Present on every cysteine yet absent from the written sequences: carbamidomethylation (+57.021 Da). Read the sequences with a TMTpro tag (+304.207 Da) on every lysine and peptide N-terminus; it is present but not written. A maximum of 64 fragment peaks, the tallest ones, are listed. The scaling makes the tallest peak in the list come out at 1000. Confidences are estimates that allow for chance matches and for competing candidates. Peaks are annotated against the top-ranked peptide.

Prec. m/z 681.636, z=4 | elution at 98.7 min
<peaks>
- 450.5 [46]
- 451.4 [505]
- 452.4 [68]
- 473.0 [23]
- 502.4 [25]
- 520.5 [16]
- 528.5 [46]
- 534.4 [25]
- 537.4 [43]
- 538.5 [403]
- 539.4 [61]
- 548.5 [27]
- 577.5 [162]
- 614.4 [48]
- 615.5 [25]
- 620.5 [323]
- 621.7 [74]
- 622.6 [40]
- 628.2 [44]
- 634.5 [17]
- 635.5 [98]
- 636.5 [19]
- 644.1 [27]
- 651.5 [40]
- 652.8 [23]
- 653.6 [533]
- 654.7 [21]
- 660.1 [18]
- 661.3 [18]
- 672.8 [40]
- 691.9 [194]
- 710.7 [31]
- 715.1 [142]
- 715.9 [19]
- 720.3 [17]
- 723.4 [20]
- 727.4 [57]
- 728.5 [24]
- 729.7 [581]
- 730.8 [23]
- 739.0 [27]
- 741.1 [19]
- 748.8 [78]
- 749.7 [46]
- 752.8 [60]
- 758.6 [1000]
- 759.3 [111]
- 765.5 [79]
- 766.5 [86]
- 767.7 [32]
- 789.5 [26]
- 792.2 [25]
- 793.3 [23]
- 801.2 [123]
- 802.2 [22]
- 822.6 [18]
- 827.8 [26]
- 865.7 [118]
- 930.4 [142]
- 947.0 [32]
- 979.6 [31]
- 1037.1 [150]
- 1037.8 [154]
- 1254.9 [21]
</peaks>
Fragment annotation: y1 (451.4), y1 M+1 (452.4), y2 (538.5), y2 M+1 (539.4), y3 (651.5), b7^2 (715.1), b8^2 (765.5), y4 (766.5), b9^2 (801.2), y5 or b10^2 (865.7), b11^2 (930.4), b12^2 (979.6), b13^2 (1037.1)
Sequence: KAEASFWTAEEVDLSK [almost certain]
Formula: C105[13C]21H198N22[15N]6O37
Calculated mass: 2722.4999 Da
Explained intensity: 30%
Bonds covered: 8 of 15
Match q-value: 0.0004
From protein: Ribonucleoside-diphosphate reductase subunit M2 (RRM2, P31350)
Protein's organism: Homo sapiens
Precursor neutral mass: 2722.515 Da
Residues the ladder does not order: K1-W7

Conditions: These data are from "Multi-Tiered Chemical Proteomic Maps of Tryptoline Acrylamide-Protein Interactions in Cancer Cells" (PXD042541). The sample comes from Homo sapiens. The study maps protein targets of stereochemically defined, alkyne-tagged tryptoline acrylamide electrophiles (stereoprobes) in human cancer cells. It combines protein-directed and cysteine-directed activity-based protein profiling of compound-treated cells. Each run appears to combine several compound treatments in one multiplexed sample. Recorded for this sample: strain: Ramos; material: cells. Enzyme used for proteolysis: trypsin. The experiment used CID for fragmentation. Low-resolution MS/MS; allow 0.5 m/z on fragment masses.